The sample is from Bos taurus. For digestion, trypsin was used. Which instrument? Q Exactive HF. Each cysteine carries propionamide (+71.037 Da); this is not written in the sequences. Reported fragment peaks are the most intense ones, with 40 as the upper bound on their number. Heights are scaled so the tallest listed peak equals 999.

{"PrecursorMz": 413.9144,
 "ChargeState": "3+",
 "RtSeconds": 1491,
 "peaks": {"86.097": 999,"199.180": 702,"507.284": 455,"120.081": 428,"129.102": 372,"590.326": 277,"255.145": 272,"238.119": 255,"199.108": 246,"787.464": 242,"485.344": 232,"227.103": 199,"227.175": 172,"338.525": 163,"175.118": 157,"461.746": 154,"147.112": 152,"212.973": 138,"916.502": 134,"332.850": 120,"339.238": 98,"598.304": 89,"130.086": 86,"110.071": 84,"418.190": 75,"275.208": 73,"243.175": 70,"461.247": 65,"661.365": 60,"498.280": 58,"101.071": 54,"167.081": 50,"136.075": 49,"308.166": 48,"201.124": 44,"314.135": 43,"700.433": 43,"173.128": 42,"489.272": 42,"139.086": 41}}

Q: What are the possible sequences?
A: LLPESSQPLKK - 99%

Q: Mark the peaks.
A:
m/z 86.097: Imm-L/I
m/z 101.071: Imm-Q
m/z 129.102: y1-H2O
m/z 130.086: y1-NH3
m/z 147.112: y1
m/z 199.108: internal PE-CO
m/z 199.180: a2
m/z 227.103: internal PE
m/z 227.175: b2
m/z 243.175: y4++
m/z 275.208: y2
m/z 314.135: internal PES
m/z 338.525: y9+++
m/z 339.238: internal PLK
m/z 485.344: y4
m/z 498.280: y9-H2O++
m/z 507.284: y9++
m/z 700.433: y6
m/z 787.464: y7
m/z 916.502: y8